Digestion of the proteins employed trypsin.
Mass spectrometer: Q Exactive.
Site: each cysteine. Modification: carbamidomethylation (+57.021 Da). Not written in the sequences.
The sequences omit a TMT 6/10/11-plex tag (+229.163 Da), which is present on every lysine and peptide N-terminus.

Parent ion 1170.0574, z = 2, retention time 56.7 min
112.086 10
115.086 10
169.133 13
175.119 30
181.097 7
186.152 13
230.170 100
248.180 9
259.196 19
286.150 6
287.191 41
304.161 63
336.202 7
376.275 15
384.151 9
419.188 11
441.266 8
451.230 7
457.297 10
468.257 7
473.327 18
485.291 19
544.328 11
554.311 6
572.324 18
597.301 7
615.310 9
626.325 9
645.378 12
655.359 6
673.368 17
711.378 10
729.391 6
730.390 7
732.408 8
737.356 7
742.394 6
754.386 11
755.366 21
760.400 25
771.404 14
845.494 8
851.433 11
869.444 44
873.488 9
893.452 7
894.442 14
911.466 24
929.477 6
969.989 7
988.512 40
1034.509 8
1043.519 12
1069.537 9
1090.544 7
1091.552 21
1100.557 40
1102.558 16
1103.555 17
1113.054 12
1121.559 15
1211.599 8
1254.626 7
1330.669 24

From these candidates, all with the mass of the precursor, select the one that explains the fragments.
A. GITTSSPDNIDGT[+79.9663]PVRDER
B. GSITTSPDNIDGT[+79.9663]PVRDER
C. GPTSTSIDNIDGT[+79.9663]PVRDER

C fits best. In terms of matched b and y ions, the counts are 9 for A, 9 for B and 13 for C.

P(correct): 0.99
Peaks accounted for:
112.086 imm. R-NH3
175.119 y1
230.170 whole tag
259.196 a1
286.150 y2-H2O
287.191 b1
304.161 y2
419.188 y3
457.297 a3
468.257 int(PVRD)
485.291 b3
544.328 a4
554.311 b4-H2O
572.324 b4
597.301 int(PVRDE)
645.378 a5
655.359 b5-H2O
673.368 b5
732.408 a6
742.394 b6-H2O
754.386 y6-NH3
760.400 b6
771.404 y6
845.494 a7
873.488 b7
911.466 y8-H3PO4
988.512 b8
1102.558 b9
1103.555 b9 13C
1330.669 b11